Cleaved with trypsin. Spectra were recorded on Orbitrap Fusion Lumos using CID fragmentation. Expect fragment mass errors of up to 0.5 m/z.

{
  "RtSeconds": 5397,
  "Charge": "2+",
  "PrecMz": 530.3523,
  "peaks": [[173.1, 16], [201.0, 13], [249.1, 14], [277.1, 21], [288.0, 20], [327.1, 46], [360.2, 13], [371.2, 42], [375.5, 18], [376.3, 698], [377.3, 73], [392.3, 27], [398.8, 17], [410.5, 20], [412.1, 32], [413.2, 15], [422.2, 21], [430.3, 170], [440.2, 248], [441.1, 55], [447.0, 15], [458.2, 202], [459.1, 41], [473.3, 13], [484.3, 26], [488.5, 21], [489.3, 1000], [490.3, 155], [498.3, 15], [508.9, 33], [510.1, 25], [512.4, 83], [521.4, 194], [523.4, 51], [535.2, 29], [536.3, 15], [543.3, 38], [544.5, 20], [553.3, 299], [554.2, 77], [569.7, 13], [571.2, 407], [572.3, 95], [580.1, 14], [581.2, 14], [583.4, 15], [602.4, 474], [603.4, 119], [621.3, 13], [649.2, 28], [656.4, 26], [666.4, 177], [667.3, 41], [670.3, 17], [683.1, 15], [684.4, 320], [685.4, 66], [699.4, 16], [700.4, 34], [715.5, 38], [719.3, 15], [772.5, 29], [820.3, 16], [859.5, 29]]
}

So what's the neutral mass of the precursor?
Using (m/z − 1.00728) × 2, the mass is 1058.690 Da.

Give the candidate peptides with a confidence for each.
SLSGLILK(tmt)
Estimated probability: 99%

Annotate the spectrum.
376.3 y1; 489.3 y2; 602.4 y3; 715.5 y4; 772.5 y5; 859.5 y6; 458.2 b5; 571.2 b6; 684.4 b7; 327.1 b4-H2O; 440.2 b5-H2O; 553.3 b6-H2O; 666.4 b7-H2O; 543.3 a6; 656.4 a7; 430.3 y6 2+ or a5; 521.4 prec-H2O 2+; 377.3 y1 iso1; 441.1 b5-H2O iso1; 459.1 b5 iso1; 490.3 y2 iso1; 554.2 b6-H2O iso1; 572.3 b6 iso1; 603.4 y3 iso1; 667.3 b7-H2O iso1; 685.4 b7 iso1

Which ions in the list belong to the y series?
y1, y2, y3, y4, y5 and y6.